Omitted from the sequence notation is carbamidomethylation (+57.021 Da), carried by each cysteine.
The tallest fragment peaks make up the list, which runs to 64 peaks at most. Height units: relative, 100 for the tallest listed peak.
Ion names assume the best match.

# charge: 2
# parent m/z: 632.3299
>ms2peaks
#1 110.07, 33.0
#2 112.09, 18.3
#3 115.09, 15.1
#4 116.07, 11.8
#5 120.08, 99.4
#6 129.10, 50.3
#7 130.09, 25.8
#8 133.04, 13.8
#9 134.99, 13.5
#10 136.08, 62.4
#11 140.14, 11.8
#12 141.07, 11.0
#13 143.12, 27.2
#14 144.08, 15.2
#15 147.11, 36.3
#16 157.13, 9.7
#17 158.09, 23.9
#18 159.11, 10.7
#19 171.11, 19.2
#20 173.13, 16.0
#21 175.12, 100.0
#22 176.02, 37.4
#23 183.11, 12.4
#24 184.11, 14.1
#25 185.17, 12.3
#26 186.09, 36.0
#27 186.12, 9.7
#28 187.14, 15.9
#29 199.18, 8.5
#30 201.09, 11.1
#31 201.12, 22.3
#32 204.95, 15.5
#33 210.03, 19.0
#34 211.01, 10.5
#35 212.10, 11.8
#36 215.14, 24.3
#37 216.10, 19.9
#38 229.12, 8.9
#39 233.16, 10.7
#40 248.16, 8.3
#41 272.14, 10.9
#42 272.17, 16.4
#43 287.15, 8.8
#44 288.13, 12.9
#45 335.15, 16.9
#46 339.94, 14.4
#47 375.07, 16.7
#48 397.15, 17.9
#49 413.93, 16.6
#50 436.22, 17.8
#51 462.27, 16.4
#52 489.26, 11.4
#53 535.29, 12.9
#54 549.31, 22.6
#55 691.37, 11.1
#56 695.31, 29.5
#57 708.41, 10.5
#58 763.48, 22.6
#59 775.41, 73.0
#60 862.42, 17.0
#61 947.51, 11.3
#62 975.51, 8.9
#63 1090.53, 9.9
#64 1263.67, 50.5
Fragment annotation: 175.12 y(1) +R | 549.31 y(4) +FLN | 775.41 y(6) +PE | 186.09 b(2) +AN | 489.26 b(4) +FR | 862.42 b(7) +PEF | 975.51 b(8) +L | 272.14 y(2)-NH3 | 158.09 a(2) | 947.51 a(8) | 112.09 immonium R-NH3 | 120.08 immonium F
Sequences that fit:
1) ANFRPEFLNR (probable, 90%)
Theoretical neutral mass: 1262.6520 Da | Precursor mass error: -5.3 ppm | Share of listed intensity explained: 31% | Bonds covered: 6 of 9 | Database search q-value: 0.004 | Neutral mass: 1262.645 Da

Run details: organism=Synechococcus elongatus PCC 7942 = FACHB-805. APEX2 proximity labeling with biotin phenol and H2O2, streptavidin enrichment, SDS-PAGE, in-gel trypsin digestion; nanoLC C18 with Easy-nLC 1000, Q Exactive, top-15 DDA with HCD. Experimental condition: strain: PCC 7942; material: cells; genotype: sucrose export strain (CscB-SPS); extract: streptavidin-enriched biotinylated proteins; comparison: RpaA-APEX2 bait versus parent strain without fusion. Digestion was done with trypsin. Data were collected on Q Exactive. The software merged each recognised isotope cluster into one peak at charge 1.